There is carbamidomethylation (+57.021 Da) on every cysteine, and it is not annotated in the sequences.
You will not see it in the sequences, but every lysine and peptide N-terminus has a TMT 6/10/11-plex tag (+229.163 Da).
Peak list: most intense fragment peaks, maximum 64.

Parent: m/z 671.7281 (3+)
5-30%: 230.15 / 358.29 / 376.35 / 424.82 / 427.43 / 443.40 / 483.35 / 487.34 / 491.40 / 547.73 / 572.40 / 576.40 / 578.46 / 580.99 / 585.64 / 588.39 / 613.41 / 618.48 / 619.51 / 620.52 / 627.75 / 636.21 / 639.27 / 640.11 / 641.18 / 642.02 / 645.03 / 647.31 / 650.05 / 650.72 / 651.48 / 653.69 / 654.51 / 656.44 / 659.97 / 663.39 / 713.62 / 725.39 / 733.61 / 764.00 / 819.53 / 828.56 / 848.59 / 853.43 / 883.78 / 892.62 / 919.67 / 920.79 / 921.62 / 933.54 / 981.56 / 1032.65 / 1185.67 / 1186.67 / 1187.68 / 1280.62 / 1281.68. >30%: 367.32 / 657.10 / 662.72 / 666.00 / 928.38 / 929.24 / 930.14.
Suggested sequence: QETHQQLADKK (99%)
Modifications: only the fixed ones; Theoretical neutral mass: 2012.1623 Da; Bond coverage: 10 of 10; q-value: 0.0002
Fragment ions:
367.32	y2^2
376.35	y1
427.43	b5^2
487.34	b2
491.40	b6^2
547.73	b7^2
580.99	y6^2
588.39	b3
641.18	b9^2
645.03	y7^2
666.00	p-18^3
713.62	y8^2
725.39	b4
733.61	y2
764.00	y9^2
819.53	b10^2 or y10-18^2
828.56	y10^2
848.59	y3
853.43	b5
919.67	y4
920.79	y4+i
981.56	b6
1032.65	y5
1280.62	b9
1281.68	b9+i

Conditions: Biological source: Homo sapiens. The peptides result from digestion with trypsin. Setup: Orbitrap Fusion Lumos, CID. Fragment tolerance: 0.5 m/z.